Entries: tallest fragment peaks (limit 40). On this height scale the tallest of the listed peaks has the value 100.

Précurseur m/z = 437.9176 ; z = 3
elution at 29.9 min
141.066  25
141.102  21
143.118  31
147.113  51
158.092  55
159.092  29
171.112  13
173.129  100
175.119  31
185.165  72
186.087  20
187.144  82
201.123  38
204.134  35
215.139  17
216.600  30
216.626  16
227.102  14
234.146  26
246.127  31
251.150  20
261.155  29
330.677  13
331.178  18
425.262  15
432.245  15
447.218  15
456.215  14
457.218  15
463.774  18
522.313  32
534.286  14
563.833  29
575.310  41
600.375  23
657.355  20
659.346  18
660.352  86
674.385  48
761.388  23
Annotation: 147.11 (y1 +K); 204.13 (y2 +G); 261.16 (y3 +G); 447.22 (y5 +GE); 657.36 (y7 +PL); 463.77 (y9²⁺ +IR); 563.83 (y11²⁺ +SL); 186.09 (b2 +NA); 158.09 (a2); 432.25 (precursor-NH3³⁺)
Candidates, best first:
- NASLIRPLGEGGK | 99%
Molecular formula: C56H98N18O18 | Calculated monoisotopic mass: 1310.7306 Da | Precursor error: +0.2 ppm | Matched intensity: 23% | Bonds covered: 7 of 12 | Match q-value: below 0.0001 | Neutral mass: 1310.731 Da | Residues the ladder does not order: N1-A2, S3-L4, I5-R6, P7-L8, G9-E10

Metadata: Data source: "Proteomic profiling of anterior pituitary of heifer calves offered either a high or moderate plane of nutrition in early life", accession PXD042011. Biological source: Bos taurus. Sample conditions: material: anterior pituitary; time: 21 weeks of age. Proteolysis was carried out with trypsin. Note that the data were acquired on Q Exactive HF with HCD fragmentation.